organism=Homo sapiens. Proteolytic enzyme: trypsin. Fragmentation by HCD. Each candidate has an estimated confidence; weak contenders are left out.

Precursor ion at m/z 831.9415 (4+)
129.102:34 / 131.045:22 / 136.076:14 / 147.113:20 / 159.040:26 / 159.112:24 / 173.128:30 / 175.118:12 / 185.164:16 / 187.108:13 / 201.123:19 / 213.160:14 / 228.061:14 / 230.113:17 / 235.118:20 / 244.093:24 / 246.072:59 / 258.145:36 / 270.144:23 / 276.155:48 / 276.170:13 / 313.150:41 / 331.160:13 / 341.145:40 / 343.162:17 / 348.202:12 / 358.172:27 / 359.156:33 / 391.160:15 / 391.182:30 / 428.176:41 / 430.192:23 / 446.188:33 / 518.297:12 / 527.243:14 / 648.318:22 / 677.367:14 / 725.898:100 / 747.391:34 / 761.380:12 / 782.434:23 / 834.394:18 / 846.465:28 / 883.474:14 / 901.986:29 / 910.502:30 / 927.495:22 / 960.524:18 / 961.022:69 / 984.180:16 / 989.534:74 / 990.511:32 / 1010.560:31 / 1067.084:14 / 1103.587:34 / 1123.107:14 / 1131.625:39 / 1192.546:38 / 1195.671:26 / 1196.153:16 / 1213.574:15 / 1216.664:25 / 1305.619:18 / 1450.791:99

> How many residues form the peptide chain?
Peptide length = 29 residues.

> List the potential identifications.
[Carbamyl]-DSLSVNEFKELVTQQLPHLLKDVGSLDEK [0.99]

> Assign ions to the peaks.
y1-H2O 129.102; a1 131.045; y1 147.113; b1 159.040; internal-SV-CO 159.112; internal-SL-CO 173.128; internal-LV-CO 185.164; internal-SV 187.108; internal-SL 201.123; internal-LV 213.160; b2-H2O 228.061; internal-TQ 230.113; internal-PH 235.118; internal-NE 244.093; b2 246.072; y2-H2O 258.145; y2 276.155; internal-FK 276.170; a3 331.160; b3-H2O 341.145; internal-VNE 343.162; internal-LPH 348.202; internal-TQQ 358.172; b3 359.156; internal-NEF 391.160; y3 391.182; b4-H2O 428.176; internal-SVNE 430.192; b4 446.188; internal-FKEL 518.297; b5-H2O 527.243; y6 648.318; y12^2+ 677.367; y13^2+ 725.898; y7 747.391; y14^2+ 782.434; y15^2+ 846.465; y16-NH3^2+ 901.986; y16^2+ 910.502; y24^3+ 927.495; y25^3+ 960.524; y17^2+ 961.022; y26^3+ 989.534; y9 990.511; y18^2+ 1010.560; y19^2+ 1067.084; y10 1103.587; y20-NH3^2+ 1123.107; y20^2+ 1131.625; b10 1192.546; y21^2+ 1195.671; y11 1216.664; b11 1305.619; y13 1450.791

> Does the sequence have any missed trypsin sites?
Yes, 2: after K9 and K21.

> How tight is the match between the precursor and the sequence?
The deviation from the calculated m/z of 831.9385 is +3.6 ppm.

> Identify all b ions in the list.
b1, b2, b3, b4, b10 and b11.